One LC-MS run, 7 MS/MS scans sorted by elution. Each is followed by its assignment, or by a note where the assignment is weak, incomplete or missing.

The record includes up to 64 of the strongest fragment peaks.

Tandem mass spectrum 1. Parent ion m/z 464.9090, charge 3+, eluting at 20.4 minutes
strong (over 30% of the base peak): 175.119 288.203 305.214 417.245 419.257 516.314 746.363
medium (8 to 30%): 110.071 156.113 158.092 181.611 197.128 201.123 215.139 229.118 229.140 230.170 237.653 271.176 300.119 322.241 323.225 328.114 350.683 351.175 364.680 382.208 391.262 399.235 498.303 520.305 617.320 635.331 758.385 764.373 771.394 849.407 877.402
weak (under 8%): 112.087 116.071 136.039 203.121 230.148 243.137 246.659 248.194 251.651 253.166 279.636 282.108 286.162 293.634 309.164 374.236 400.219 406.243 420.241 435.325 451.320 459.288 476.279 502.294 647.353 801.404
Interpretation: no reliable match

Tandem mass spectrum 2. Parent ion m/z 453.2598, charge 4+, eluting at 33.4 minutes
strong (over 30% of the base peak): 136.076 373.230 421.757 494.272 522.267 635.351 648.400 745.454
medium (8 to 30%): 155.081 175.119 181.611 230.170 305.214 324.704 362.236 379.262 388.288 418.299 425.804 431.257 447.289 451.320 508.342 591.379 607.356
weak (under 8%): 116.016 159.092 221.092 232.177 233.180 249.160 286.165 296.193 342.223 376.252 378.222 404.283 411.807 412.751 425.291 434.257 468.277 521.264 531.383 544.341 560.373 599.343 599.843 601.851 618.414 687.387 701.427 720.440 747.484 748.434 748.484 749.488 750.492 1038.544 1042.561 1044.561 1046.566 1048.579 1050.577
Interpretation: (tmtpro)-GC(cam)LLYGPPGT(-h2o)GK(tmtpro) (0.90)
Assigned peaks:
ion	m/z
Y immonium	136.076
int(GP)	155.081
int(YG)	221.092
y3++	296.193
whole tag	305.214
y4++	324.704
b1+	362.236
y5++	373.230
y6-H2O++	412.751
y6++	421.757
y1+	451.320
a2+	494.272
y2+	508.342
b2+	522.267
y3+	591.379
a3+	607.356
b3+	635.351
y4+	648.400
a4+	720.440
y5+	745.454
b4+	748.434

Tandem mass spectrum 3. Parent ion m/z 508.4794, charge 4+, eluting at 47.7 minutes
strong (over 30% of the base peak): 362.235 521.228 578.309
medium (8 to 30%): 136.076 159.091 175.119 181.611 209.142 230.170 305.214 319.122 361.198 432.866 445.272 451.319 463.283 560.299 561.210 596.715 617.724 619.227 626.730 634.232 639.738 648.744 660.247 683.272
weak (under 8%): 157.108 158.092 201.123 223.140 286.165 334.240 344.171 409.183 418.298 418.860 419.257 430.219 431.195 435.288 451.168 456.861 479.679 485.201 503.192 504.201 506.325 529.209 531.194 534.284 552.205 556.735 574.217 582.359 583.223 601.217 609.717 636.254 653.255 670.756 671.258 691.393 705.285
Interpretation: (tmtpro)-GTDIMYTGTLDC(cam)WR with a calcium ion in place of two protons (+37.947 Da); the site is not settled (0.90)
Assigned peaks:
ion	m/z
Y immonium	136.076
y1-H2O+	157.108
y1-NH3+	158.092
W immonium	159.091
y1+	175.119
whole tag	305.214
a1+	334.240
y2-NH3+	344.171
y2+	361.198
b1+	362.235
a2+	435.288
b2-H2O+	445.272
b2+	463.283
y3-NH3+	504.201
y3+	521.228
b3-H2O+	560.299
b3+	578.309
y10++	670.756
y10++ M+1	671.258
b4+	691.393

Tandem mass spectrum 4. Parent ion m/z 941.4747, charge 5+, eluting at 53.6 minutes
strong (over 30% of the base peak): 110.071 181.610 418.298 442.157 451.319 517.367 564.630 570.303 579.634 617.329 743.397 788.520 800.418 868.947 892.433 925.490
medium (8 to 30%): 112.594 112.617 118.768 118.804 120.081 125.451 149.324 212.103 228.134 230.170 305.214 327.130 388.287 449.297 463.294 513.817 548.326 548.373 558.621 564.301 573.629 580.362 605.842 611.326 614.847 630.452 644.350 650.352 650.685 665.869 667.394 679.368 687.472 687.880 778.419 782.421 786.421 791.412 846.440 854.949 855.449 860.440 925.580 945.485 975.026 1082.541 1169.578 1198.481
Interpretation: (tmtpro)-LVLGTHTSDEQNHLVIASVQLPN(deam)DDAQFDASHYDSEK(tmtpro) (0.40) or (tmtpro)-LVLGTHTSDEQNHLVIASVQLPNDDAQFDASHYDSEK(tmtpro) as its M+1 isotope (0.25) or (tmtpro)-LVLGTHTSDEQNHLVIASVQ(deam)LPNDDAQFDASHYDSEK(tmtpro) (0.10) or (tmtpro)-LVLGTHTSDEQNHLVIASVQLPNDDAQ(deam)FDASHYDSEK(tmtpro) (0.10)
Assigned peaks, taking the likeliest candidate:
ion	m/z
H immonium	110.071
F immonium	120.081
int(VQ)	228.134
whole tag	305.214
b1+	418.298
y1+	451.319
b6++	463.294
b7++	513.817
b2+	517.367
b8-H2O++	548.326
b13+++	579.634
y2+	580.362
b9-H2O++	605.842
b9++	614.847
b14+++	617.329
b3+	630.452
b15+++	650.352
b15+++ M+1	650.685
y3+	667.394
b10++	679.368
b4+	687.472
b11++	743.397
y4+	782.421
b5+	788.520
b12-H2O++	791.412
b12++	800.418
b13-NH3++	860.440
b13++	868.947
b14++	925.490
b6+	925.580
y5+	945.485
b15++	975.026
y6+	1082.541
y7+	1169.578

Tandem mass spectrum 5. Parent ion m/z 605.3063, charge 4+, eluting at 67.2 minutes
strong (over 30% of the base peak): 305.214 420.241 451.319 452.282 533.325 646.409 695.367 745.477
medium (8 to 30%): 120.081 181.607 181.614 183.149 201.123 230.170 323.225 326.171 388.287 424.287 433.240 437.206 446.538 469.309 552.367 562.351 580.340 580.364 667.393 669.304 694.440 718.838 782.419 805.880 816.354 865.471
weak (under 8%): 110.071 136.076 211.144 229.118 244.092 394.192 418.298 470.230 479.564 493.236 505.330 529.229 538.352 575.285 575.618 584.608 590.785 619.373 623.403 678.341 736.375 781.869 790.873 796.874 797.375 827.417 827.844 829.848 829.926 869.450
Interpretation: (tmtpro)-FQDLGAAYEVLSDSEK(tmtpro) with a calcium ion in place of two protons (+37.947 Da) (unlocalised) (0.90)
Assigned peaks:
ion	m/z
F immonium	120.081
Y immonium	136.076
whole tag	305.214
a1+	424.287
y1+	451.319
b1+	452.282
y2-H2O+	562.351
b2+	580.340
y2+	580.364
y3+	667.393
b3-NH3+	678.341
b3+	695.367
y4+	782.419
y12-H2O++	796.874
y12-H2O++ M+1	797.375
y12++	805.880
b5+	865.471
y5+	869.450

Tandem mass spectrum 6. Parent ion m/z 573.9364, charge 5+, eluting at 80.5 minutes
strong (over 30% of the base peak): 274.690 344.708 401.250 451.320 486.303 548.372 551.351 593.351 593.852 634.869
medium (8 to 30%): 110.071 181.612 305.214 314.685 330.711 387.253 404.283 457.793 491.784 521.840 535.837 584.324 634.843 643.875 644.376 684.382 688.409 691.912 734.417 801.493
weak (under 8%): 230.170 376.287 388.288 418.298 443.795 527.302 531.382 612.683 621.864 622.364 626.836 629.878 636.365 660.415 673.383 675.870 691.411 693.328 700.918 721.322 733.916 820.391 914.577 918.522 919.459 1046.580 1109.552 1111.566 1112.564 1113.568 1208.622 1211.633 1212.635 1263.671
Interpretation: unknown

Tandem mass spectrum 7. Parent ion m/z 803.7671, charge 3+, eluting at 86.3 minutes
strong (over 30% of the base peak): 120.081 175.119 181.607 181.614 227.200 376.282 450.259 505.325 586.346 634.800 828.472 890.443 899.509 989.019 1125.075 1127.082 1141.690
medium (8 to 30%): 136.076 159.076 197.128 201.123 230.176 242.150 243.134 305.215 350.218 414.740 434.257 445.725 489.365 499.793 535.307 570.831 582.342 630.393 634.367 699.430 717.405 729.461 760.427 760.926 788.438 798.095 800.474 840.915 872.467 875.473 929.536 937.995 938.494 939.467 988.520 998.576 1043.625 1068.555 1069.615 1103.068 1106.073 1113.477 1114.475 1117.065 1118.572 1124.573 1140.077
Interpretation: (tmtpro)-ETPEEVAADVLAEVITAAVR + a sodium ion in place of a proton (+21.982 Da) (site open) (0.40) or other (0.60)
Assigned peaks:
ion	m/z
y1+	175.119
whole tag	305.215
b1+	434.257
b2+	535.307
y6+	630.393
y7+	729.461
y15++	760.427
y15++ M+1	760.926
prec-NH3+++	798.095
b5+	890.443
y9+	929.536
y18++	937.995
y18++ M+1	938.494
y19++	988.520
y19++ M+1	989.019
y11+	1141.690

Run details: Species of origin: Homo sapiens. Sample conditions: material: Merkel cell carcinoma cells. Proteins were cut into peptides with trypsin. Mass spectrometer: Orbitrap Eclipse. Fragmentation method: HCD.